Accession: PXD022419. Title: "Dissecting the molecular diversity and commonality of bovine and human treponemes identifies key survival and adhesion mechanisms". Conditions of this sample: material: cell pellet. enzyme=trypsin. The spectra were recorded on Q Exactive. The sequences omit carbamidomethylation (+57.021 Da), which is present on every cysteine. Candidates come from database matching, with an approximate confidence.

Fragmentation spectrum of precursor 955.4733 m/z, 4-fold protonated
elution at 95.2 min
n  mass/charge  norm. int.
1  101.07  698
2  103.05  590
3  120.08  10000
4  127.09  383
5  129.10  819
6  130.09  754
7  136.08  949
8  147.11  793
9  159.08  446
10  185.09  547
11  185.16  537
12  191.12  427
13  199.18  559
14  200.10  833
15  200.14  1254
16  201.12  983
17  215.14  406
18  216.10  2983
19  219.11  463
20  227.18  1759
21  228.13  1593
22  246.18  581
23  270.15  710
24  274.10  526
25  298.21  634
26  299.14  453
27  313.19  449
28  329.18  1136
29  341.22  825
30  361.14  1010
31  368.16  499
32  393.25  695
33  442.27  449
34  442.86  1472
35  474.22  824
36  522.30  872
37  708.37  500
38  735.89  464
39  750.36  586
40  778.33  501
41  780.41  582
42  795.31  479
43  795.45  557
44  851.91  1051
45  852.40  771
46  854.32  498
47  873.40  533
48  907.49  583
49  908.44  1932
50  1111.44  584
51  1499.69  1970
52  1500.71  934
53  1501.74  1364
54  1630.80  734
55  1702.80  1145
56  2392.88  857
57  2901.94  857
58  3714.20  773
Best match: ISSADPSNSSSAFAQLTNILLAMGGYEDAKAWEFVK
Reliability: probable
Mods: none | Chemical formula: C170H260N42O56S | Monoisotopic mass: 3817.8509 Da | Precursor mass error: +3.5 ppm | Explained intensity: 45% | Bond coverage: 9 of 35 | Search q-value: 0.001 | Source protein: ABC transporter, solute-binding protein (FUT82_08720, A0A0B7GSH4) | Location: 156-191
Assignments: imm. F = 120.08, LTN internal = 329.18, SSAD internal = 361.14, b2 = 201.12, imm. Y = 136.08, y4 = 522.30, NIL internal = 341.22, b5 = 474.22, y1-H2O = 129.10, y1 = 147.11, y1-NH3 = 130.09, b3-H2O = 270.15, imm. Q = 101.07, y3 = 393.25, LLA internal = 298.21, y13++ = 750.36, y7 = 907.49, y2 = 246.18, SAD internal = 274.10, y5 = 708.37, PSN internal = 299.14, AQL internal = 313.19, LTNI internal = 442.27